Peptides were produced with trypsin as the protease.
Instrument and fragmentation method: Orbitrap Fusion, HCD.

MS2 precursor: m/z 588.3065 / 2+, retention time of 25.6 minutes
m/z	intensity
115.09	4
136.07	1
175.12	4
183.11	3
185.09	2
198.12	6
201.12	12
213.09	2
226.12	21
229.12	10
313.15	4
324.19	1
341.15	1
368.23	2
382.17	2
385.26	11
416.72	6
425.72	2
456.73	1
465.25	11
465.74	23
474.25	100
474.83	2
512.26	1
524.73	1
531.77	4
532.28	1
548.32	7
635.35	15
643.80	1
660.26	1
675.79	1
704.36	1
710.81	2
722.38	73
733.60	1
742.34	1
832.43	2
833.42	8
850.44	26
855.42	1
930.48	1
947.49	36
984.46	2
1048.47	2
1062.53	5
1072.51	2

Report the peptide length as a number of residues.
10 amino acid residues.

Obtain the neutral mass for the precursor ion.
1174.598 Da, i.e. (m/z − 1.00728) × 2.

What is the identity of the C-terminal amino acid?
Arginine [R].

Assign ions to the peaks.
mz,ion
136.07,imm(Y)
175.12,y(1)
185.09,internal DP-28
198.12,internal PQ-28
201.12,a(2)
213.09,internal DP
226.12,internal PQ
229.12,b(2)
313.15,internal PQS
341.15,internal DPQ
368.23,y(3)-17
385.26,y(3)
416.72,y(7)-18(2+)
425.72,y(7)(2+)
465.25,y(8)-18(2+)
465.74,y(8)-17(2+)
474.25,y(8)(2+)
531.77,y(9)(2+)
548.32,y(4)
635.35,y(5)
722.38,y(6)
832.43,y(7)-18
833.42,y(7)-17
850.44,y(7)
930.48,y(8)-17
947.49,y(8)
1062.53,y(9)

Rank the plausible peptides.
IDPQSSYPLR (prob. 99%)

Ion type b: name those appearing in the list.
b2.